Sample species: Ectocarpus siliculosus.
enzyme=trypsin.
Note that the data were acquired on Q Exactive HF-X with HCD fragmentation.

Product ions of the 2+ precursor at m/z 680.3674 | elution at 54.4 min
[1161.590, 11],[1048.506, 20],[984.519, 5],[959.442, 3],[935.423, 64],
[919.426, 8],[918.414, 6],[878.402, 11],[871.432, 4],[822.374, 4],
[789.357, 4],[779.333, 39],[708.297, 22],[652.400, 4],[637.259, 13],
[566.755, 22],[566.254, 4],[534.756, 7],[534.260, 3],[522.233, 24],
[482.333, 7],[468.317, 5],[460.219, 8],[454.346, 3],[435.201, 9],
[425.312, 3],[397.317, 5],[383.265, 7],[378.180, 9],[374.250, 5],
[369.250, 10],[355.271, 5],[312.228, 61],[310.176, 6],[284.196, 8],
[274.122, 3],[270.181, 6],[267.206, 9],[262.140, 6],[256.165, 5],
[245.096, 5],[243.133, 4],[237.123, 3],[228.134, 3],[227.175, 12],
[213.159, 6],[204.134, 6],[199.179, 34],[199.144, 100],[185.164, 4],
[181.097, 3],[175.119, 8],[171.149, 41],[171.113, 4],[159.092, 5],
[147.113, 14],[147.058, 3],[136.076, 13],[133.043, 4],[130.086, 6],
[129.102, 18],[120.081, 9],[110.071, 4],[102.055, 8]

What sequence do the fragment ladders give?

The neutral mass calculated from the precursor m/z 680.3674 and charge 2+ is 1358.720 Da.

y ladder, starting at 19.018 for water plus a proton, read from the C-terminus:
y1 147.113: +128.095 = K
y2 204.134: +57.021 = G
y ion 378.180: +174.046 = a gap consistent with S + S
y ion 435.201: +57.021 = G
y ion 522.233: +87.032 = S
y ion 637.259: +115.026 = D
y ion 708.297: +71.038 = A
y ion 779.333: +71.036 = A
y ion 878.402: +99.069 = V
y ion 935.423: +57.021 = G
y ion 1048.506: +113.083 = L/I
y ion 1161.590: +113.084 = L/I
Whole peptide (MH+) minus the last y ion: 198.14 = a gap consistent with V + V

Beginning at a proton (1.007), read the b ions from the N-terminus:
b2 199.144: +198.137 = a gap consistent with V + V
b3 312.228: +113.084 = L/I
b4 425.312: +113.084 = L/I
b5 482.333: +57.021 = G

Combined: <gap 198.137>LLGVAADSG<gap 174.046>GK. These steps give only the mass of each gap. Read L as L or I.

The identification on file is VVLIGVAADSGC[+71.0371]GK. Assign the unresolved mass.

- VV: calculated 198.137, observed 198.137
- C[+71.0371]: calculated 174.046, observed 174.046
Total: 1358.723 Da calculated, 1358.720 Da from the precursor.

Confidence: very likely, 90%
Peak assignments: 199.144 = b2 | 935.423 = y10 | 312.228 = b3 | 171.149 = a2 | 779.333 = y8 | 199.179 = int(LI-CO) | 522.233 = y5 | 708.297 = y7 | 1048.506 = y11 | 129.102 = y1-H2O | 147.113 = y1 | 637.259 = y6 | 227.175 = int(LI) | 878.402 = y9 | 1161.590 = y12 | 435.201 = y4 | 378.180 = y3 | 284.196 = int(LIG) | 482.333 = b5 | 383.265 = int(VLIG) | 130.086 = y1-NH3 | 270.181 = int(IGV) | 204.134 = y2 | 213.159 = int(VL) | 397.317 = a4 | 185.164 = int(VL-CO) | 171.113 = int(IG) | 228.134 = int(GVA) | 425.312 = b4